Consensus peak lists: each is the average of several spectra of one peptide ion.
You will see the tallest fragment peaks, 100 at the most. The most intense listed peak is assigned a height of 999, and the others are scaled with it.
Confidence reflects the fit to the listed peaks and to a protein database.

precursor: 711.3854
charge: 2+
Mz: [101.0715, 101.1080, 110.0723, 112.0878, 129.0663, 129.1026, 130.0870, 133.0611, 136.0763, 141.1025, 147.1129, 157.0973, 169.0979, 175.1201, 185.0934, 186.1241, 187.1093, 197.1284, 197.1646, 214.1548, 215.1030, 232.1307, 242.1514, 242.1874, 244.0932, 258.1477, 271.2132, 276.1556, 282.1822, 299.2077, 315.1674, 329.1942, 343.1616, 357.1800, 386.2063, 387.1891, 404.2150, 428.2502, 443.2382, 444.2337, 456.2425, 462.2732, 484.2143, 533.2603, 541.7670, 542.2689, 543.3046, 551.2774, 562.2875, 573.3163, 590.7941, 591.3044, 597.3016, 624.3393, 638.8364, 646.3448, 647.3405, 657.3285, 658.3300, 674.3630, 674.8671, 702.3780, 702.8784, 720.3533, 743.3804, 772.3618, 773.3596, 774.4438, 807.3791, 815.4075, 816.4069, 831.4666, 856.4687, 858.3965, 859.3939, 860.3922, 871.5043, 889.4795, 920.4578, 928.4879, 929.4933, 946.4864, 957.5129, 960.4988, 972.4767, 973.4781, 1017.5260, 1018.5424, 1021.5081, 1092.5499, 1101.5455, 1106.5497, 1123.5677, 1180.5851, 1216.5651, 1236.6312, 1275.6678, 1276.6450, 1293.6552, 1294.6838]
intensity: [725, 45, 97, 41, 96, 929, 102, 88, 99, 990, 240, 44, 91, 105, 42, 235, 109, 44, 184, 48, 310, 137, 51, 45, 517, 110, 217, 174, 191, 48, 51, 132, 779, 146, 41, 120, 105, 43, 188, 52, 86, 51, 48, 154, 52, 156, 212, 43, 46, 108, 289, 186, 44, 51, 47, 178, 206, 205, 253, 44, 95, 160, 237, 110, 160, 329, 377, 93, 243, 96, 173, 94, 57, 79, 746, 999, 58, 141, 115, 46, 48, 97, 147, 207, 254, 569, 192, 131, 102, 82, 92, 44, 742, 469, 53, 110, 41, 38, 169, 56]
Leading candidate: KIYADK(cam)LEQEK (likely); or K(cam)IYADKLEQEK (unlikely); or (cam)-KIYADKLEQEK (unlikely)
Positional isomers that this scan does not fully resolve.
Peak labels (top candidate): immonium Q at 101.07 | a1 at 101.11 | y1-H2O at 129.10 | y1-NH3 at 130.09 | immonium Y at 136.08 | y1 at 147.11 | b2 at 242.19 | y2-H2O at 258.15 | y2 at 276.16 | y5-NH3++ at 315.17 | y3-H2O at 386.21 | y3-NH3 at 387.19 | y3 at 404.22 | internal-K(cam)LE at 428.25 | y4 at 533.26 | b5-H2O at 573.32 | y9++ at 590.79 | b5 at 591.30 | y10-NH3++ at 638.84 | y5 at 646.34 | y10++ at 647.34 | parent-H2O++ at 702.38 | parent-NH3++ at 702.88 | y6 at 831.47 | b7-H2O at 871.50 | y7-H2O at 928.49 | y7-H2O isotope at 929.49 | y7 at 946.49 | y8 at 1017.53 | b8 at 1018.54 | y9 at 1180.59 | b10 at 1275.67 | y10-NH3 at 1276.65 | y10 at 1293.66

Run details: Species sampled: Escherichia coli. For these spectra the fragmentation method was HCD.